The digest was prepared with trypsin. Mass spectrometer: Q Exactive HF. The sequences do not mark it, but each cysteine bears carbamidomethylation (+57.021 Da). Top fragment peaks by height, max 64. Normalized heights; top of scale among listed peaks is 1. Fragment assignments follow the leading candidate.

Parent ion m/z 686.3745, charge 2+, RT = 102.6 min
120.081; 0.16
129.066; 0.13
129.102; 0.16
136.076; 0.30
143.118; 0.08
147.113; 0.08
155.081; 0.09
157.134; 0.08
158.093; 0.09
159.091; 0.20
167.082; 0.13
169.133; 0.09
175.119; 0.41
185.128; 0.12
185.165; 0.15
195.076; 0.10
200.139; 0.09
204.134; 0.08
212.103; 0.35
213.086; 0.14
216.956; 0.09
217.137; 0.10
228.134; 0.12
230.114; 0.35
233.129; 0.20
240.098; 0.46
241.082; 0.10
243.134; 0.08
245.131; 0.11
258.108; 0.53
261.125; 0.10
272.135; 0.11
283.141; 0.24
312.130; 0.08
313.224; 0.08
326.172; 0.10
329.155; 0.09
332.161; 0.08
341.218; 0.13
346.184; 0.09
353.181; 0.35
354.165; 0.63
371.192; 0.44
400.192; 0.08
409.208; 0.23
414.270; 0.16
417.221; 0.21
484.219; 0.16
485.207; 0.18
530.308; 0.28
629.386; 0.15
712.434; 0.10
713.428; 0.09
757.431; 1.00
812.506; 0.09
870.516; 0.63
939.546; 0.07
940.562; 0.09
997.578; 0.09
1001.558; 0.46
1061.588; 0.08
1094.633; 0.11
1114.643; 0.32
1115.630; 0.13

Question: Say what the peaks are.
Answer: 175.119 y1 +R, 346.184 y3 +GN, 417.221 y4 +A, 530.308 y5 +I, 757.431 y8 +AGV, 870.516 y9 +L, 1001.558 y10 +M, 1114.643 y11 +L, 258.108 b2 +QE, 371.192 b3 +L, 158.093 y1-NH3, 272.135 y2-NH3, 329.155 y3-NH3, 400.192 y4-NH3, 240.098 b2-H2O, 241.082 b2-NH3, 353.181 b3-H2O, 354.165 b3-NH3, 484.219 b4-H2O, 485.207 b4-NH3, 230.114 a2, 129.066 int AG, 157.134 int LA-CO, 185.128 int LA, 217.137 int LM-CO, 228.134 int AGV, 243.134 int EL, 245.131 int LM, 341.218 int LAGV

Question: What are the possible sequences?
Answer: QELMLAGVIAGNR (confident)